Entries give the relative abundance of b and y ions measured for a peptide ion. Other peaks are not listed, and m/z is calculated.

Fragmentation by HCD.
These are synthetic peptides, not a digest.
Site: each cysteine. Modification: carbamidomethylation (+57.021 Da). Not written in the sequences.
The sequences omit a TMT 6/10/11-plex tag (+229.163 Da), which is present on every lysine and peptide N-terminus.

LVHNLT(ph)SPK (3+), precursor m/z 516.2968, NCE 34
237.1679,0.11 = y2++
280.6839,0.02 = y3++
290.1944,0.34 = b3++
343.2543,0.09 = b1
347.2159,1.00 = b4++
376.2757,0.32 = y1
403.7579,0.17 = b5++
442.3227,0.25 = b2
473.3285,0.74 = y2
560.3605,0.22 = y3
579.3816,0.27 = b3
693.4245,0.08 = b4

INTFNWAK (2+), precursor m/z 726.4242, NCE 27
343.2543,1.00 = b1
376.2757,0.65 = y1
447.3128,0.46 = y2
457.2972,0.29 = b2
558.3448,0.23 = b3
633.3922,0.25 = y3
705.4133,0.29 = b4
747.4351,0.35 = y4
819.4562,0.23 = b5
894.5035,0.17 = y5
995.5512,0.12 = y6
1005.5355,0.13 = b6
1076.5726,0.14 = b7
1109.5941,0.36 = y7

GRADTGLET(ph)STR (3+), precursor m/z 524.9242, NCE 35
175.1190,0.20 = y1
222.1500,0.05 = b2++
276.1666,0.05 = y2
315.1821,1.00 = b4++
363.1987,0.16 = y3
365.7059,0.04 = b5++
394.2166,0.05 = b6++
450.7587,0.09 = b7++
515.2800,0.25 = b8++
944.4084,0.03 = y8

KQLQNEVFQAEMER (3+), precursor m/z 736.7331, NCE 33
175.1190,0.91 = y1
294.2177,0.09 = b1++
358.2470,0.45 = b2++
414.7890,0.55 = b3++
435.2020,0.18 = y3
478.8183,0.55 = b4++
535.8398,0.36 = b5++
587.4281,0.09 = b1
600.3611,1.00 = b6++
635.2817,0.18 = y5
649.8953,0.73 = b7++
723.4294,0.45 = b8++
763.3403,0.18 = y6
787.4587,0.27 = b9++
822.9773,0.18 = b10++
887.4986,0.18 = b11++
910.4088,0.45 = y7
1009.4772,0.27 = y8
1017.5402,0.18 = b13++
1138.5198,0.09 = y9
1252.5626,0.18 = y10

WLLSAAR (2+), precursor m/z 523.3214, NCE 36
175.1190,1.00 = y1
246.1561,0.08 = y2
317.1932,0.03 = y3
404.2252,0.07 = y4
416.2495,0.19 = b1
517.3093,0.14 = y5
529.3336,0.24 = b2
630.3933,0.28 = y6
642.4177,0.20 = b3
729.4497,0.26 = b4
800.4868,0.28 = b5
871.5239,0.20 = b6

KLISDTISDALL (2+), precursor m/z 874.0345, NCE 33
245.1860,0.04 = y2
558.8551,0.14 = b6++
587.4281,0.02 = b1
615.3971,0.18 = b7++
658.9131,0.09 = b8++
700.5121,0.01 = b2
716.4266,1.00 = b9++
751.9451,1.00 = b10++
808.4872,0.24 = b11++
813.5963,0.02 = b3
1015.6552,0.02 = b5
1116.7029,0.02 = b6
1229.7870,0.02 = b7
1431.8459,0.01 = b9
1502.8831,0.01 = b10

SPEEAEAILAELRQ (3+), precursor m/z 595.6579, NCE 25
147.0764,0.17 = y1
303.1775,0.11 = y2
317.2022,0.02 = b1
365.2163,0.06 = y6++
416.2616,0.20 = y3
421.7584,0.02 = y7++
543.2976,0.06 = b3
545.3042,0.37 = y4
616.3413,1.00 = y5
672.3402,0.20 = b4
729.4254,0.79 = y6
743.3773,0.18 = b5
819.9487,0.50 = b13++
842.5094,0.18 = y7
872.4199,0.16 = b6
913.5466,0.09 = y8
943.4570,0.58 = b7
1042.5891,0.02 = y9
1056.5410,0.17 = b8

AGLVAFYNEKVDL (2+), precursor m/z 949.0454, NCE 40
301.2073,0.35 = b1
358.2288,0.61 = b2
471.3128,1.00 = b3
570.3813,0.60 = b4
641.4184,0.55 = b5
703.4551,0.20 = y4
776.4504,0.10 = b10++
788.4868,0.23 = b6
832.4977,0.10 = y5
946.5406,0.08 = y6
951.5501,0.12 = b7
1065.5930,0.05 = b8
1109.6040,0.07 = y7
1194.6356,0.07 = b9
1327.7096,0.05 = y9

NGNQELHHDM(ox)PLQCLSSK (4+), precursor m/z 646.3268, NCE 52
344.2131,0.23 = b1
376.2757,0.87 = y1
401.2346,0.30 = b2
425.5407,0.08 = b9+++
463.3078,0.63 = y2
511.7645,0.24 = b7++
515.2775,0.45 = b3
550.3398,0.93 = y3
580.2939,0.13 = b8++
637.8074,0.85 = b9++
643.3361,0.44 = b4
663.4238,0.16 = y4
711.3251,0.08 = b10++
772.3787,1.00 = b5
823.4545,0.10 = y5
885.4628,0.53 = b6
1022.5217,0.22 = b7

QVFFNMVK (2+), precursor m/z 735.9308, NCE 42
358.2288,1.00 = b1
376.2757,0.43 = y1
457.2972,0.46 = b2
475.3441,0.20 = y2
604.3656,0.29 = b3
606.3846,0.11 = y3
720.4276,0.11 = y4
751.4340,0.11 = b4
865.4769,0.20 = b5
867.4960,0.09 = y5
996.5175,0.06 = b6
1014.5644,0.06 = y6
1095.5858,0.02 = b7
1113.6328,0.03 = y7

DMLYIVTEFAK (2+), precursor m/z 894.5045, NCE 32
345.1971,0.49 = b1
376.2757,0.51 = y1
447.3128,0.38 = y2
476.2376,0.59 = b2
589.3217,0.87 = b3
594.3813,0.50 = y3
723.4238,0.27 = y4
752.3850,1.00 = b4
824.4716,0.75 = y5
865.4691,0.83 = b5
923.5400,0.77 = y6
964.5375,0.52 = b6
1036.6240,0.44 = y7
1065.5852,0.15 = b7
1194.6278,0.16 = b8
1199.6874,0.39 = y8
1312.7714,0.14 = y9
1341.6962,0.10 = b9
1412.7333,0.09 = b10
1443.8119,0.10 = y10

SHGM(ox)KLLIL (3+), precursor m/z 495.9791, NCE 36
132.1019,0.04 = y1
227.6342,0.44 = b2++
245.1860,0.12 = y2
256.1450,0.60 = b3++
317.2022,0.12 = b1
329.6627,1.00 = b4++
454.2611,0.28 = b2
471.3541,0.04 = y4
508.2916,0.44 = b5++
511.2826,0.16 = b3
564.8336,0.56 = b6++
621.3757,0.32 = b7++

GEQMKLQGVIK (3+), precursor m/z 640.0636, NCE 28
287.1917,0.04 = b1
376.2757,0.27 = y1
416.2343,0.15 = b2
489.3598,0.28 = y2
516.7993,0.33 = b5++
544.2928,0.06 = b3
573.3413,0.53 = b6++
588.4282,0.08 = y3
622.4288,0.20 = y7++
637.3705,1.00 = b7++
645.4497,0.50 = y4
665.8813,0.25 = b8++
675.3333,0.05 = b4
687.9490,0.13 = y8++
715.4155,0.37 = b9++
751.9783,0.17 = y9++
771.9575,0.27 = b10++
773.5082,0.15 = y5
816.4996,0.04 = y10++
886.5923,0.07 = y6

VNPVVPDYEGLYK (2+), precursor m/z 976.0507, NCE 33
329.2386,0.74 = b1
376.2757,0.43 = y1
443.2816,1.00 = b2
539.3391,0.31 = y2
540.3343,0.17 = b3
607.3187,0.03 = y8++
639.4027,0.64 = b4
652.4232,0.06 = y3
656.8530,0.01 = y9++
709.4446,0.25 = y4
738.4711,0.84 = b5
754.9136,0.01 = y11++
838.4872,0.05 = y5
950.5508,0.13 = b7
1001.5505,0.26 = y6
1113.6141,0.01 = b8
1116.5775,0.03 = y7
1213.6302,0.87 = y8
1242.6567,0.03 = b9
1299.6782,0.02 = b10
1312.6986,0.13 = y9
1411.7671,0.02 = y10
1412.7623,0.04 = b11
1508.8198,0.12 = y11
1575.8257,0.01 = b12
1622.8628,0.04 = y12